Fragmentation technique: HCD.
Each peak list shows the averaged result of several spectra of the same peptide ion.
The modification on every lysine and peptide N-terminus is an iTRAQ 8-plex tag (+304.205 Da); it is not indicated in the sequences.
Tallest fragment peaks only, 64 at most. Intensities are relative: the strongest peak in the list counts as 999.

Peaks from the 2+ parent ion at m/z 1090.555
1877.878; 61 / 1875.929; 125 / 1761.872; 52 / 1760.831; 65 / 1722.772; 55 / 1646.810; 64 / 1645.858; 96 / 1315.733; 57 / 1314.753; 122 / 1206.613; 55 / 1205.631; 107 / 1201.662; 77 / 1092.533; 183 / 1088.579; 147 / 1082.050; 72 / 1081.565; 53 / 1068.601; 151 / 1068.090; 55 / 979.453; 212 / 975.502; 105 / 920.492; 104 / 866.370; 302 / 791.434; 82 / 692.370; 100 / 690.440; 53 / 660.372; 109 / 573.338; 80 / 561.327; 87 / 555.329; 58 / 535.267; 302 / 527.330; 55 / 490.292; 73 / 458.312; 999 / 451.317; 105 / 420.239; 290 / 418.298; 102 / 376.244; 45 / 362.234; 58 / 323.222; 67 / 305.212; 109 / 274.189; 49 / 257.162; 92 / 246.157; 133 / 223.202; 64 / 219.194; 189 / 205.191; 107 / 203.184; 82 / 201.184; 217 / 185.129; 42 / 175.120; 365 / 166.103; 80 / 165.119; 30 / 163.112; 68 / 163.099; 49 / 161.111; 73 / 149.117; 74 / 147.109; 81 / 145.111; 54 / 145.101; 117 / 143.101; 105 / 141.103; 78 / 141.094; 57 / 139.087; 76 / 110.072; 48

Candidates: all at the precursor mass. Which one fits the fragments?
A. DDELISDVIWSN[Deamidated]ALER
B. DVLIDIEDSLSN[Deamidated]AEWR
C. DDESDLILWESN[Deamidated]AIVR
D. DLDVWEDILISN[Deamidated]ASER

Select C (DDESDLILWESN[Deamidated]AIVR). Matched fragment ions of the b and y series: 7 for A, 3 for B, 16 for C and 3 for D.

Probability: 0.99
Annotation:
m/z 175.12: y1
m/z 185.13: int(AI)
m/z 257.16: y2-NH3
m/z 274.19: y2
m/z 305.21: tag ion
m/z 420.24: b1
m/z 458.31: y4
m/z 535.27: b2
m/z 573.34: y5
m/z 660.37: y6
m/z 866.37: b5
m/z 975.50: y8
m/z 979.45: b6
m/z 1081.57: prec-H2O 2+
m/z 1082.05: prec-NH3 2+
m/z 1088.58: y9
m/z 1092.53: b7
m/z 1201.66: y10
m/z 1205.63: b8
m/z 1314.75: y11
m/z 1645.86: y14